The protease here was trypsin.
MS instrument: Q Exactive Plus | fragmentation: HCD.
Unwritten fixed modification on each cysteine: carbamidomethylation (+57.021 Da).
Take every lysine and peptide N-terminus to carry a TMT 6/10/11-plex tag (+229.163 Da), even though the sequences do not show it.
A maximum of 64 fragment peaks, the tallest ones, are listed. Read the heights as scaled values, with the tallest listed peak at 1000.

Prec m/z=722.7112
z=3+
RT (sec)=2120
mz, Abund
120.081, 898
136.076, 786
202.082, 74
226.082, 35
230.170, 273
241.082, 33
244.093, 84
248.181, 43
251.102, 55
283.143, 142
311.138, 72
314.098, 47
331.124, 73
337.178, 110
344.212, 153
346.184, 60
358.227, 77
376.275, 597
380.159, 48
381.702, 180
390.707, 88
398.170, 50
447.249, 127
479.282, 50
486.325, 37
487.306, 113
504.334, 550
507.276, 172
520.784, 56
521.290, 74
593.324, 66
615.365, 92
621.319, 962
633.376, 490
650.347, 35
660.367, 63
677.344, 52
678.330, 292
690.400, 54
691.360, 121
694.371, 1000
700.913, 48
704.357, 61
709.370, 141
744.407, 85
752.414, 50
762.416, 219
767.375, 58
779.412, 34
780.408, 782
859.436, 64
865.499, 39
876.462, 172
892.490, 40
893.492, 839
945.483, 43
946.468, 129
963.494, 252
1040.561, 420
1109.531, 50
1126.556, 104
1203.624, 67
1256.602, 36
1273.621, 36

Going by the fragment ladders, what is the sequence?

The precursor has m/z 722.7112 and charge 3+, which gives a neutral mass of 2165.112 Da.

y series (read from the C-terminus; start 19.018, water plus a proton):
y1 376.275: +357.257 = K(+229.16)
y2 504.334: +128.059 = Q
y3 633.376: +129.042 = E
y4 762.416: +129.040 = E
y5 876.462: +114.046 = N
y6 963.494: +87.032 = S
y7 1126.556: +163.062 = Y
y8 1273.621: +147.065 = F
Subtract the last y ion from the whole peptide (MH+): 892.50 = residues left unassigned

b series | from N-terminus | start H+ (1.007):
b1 358.227: +357.220 = Q with the terminal +229.16
b2 521.290: +163.063 = Y
b4 709.370: +188.080 = a mass that would fit G + M, or S + T
b5 780.408: +71.038 = A
b6 893.492: +113.084 = L/I
b7 1040.561: +147.069 = F
b8 1203.624: +163.063 = Y

Partial sequence: QY[188.080 Da]ALFYSNEEQK. L is written for L/I.

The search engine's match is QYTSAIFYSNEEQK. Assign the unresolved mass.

188.080: TS, 188.080 by calculation
Its calculated mass is 2165.105 Da, and the precursor gives 2165.112.

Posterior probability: 0.99
Peak annotations: imm F at 120.081, imm Y at 136.076, internal-SN at 202.082, internal-NE-H2O at 226.082, intact tag at 230.170, internal-NE at 244.093, internal-YS at 251.102, internal-FY-CO at 283.143, internal-FY at 311.138, internal-SNE at 331.124, b1+ at 358.227, y1+ at 376.275, internal-FYS-H2O at 380.159, internal-FYS at 398.170, y2-H2O+ at 486.325, y2-NH3+ at 487.306, y2+ at 504.334, b2+ at 521.290, y3-H2O+ at 615.365, y3+ at 633.376, b4-H2O+ at 691.360, b4+ at 709.370, y4-H2O+ at 744.407, a5+ at 752.414, y4+ at 762.416, b5+ at 780.408, y5-NH3+ at 859.436, a6+ at 865.499, y5+ at 876.462, b6+ at 893.492, y6-H2O+ at 945.483, y6-NH3+ at 946.468, y6+ at 963.494, b7+ at 1040.561, y7-NH3+ at 1109.531, y7+ at 1126.556, b8+ at 1203.624, y8-NH3+ at 1256.602, y8+ at 1273.621